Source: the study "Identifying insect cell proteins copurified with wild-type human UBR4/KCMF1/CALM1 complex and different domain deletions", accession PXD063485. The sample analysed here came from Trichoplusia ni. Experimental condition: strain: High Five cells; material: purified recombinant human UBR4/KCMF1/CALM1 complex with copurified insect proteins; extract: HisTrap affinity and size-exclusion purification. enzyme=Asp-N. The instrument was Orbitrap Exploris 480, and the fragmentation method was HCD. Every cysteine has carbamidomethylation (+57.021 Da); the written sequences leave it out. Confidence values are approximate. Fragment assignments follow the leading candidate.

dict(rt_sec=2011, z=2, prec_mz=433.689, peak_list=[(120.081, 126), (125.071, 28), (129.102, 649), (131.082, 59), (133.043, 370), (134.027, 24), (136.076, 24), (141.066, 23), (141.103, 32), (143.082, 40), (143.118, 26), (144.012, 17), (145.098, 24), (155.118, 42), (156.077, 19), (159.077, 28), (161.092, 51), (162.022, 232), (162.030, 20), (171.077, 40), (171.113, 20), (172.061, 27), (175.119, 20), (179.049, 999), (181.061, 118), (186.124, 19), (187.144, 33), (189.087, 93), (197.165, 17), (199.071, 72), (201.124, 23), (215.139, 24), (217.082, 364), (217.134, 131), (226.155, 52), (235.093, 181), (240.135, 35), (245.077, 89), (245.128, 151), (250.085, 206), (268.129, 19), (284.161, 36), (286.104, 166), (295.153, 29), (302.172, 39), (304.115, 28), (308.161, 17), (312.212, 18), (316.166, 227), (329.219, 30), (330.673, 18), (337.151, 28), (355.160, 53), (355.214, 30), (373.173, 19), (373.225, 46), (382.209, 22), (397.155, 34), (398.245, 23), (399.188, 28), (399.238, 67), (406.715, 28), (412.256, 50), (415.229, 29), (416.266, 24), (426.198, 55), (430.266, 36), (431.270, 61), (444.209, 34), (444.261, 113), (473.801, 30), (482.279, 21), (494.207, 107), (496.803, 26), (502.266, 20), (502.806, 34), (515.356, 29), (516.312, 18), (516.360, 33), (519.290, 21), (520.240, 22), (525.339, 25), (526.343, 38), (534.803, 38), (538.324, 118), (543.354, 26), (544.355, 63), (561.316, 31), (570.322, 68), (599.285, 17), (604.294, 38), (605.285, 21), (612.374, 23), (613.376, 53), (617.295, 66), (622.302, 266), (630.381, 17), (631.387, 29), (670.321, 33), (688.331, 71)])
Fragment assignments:
y1 +C 179.049
y2 +A 250.085
y3 +F 397.155
y4 +P 494.207
y5 +K 622.302
b2 +DE 245.077
b3 +K 373.173
b5 +PF 617.295
b6 +A 688.331
b3-H2O 355.160
b5-H2O 599.285
b6-H2O 670.321
a2 217.082
PFA internal 316.166
KPF internal 373.225
KPFA internal 444.261
EKPF internal 502.266
immonium F 120.081
immonium C(cam) 133.043
Likeliest peptide: DEKPFAC
Conf.: 99%
Alternatives: none
PTMs: only the fixed ones; Formula: C37H55N9O13S; Calculated mass: 865.3640 Da; Intensity explained: 44%; Bond coverage: 5 of 6; Source protein: Transcriptional repressor CTCFL-like (LOC113503682, A0A7E5WLA4); Protein positions: 435-441; Organism: Trichoplusia ni; Order not shown by the fragments: D1-E2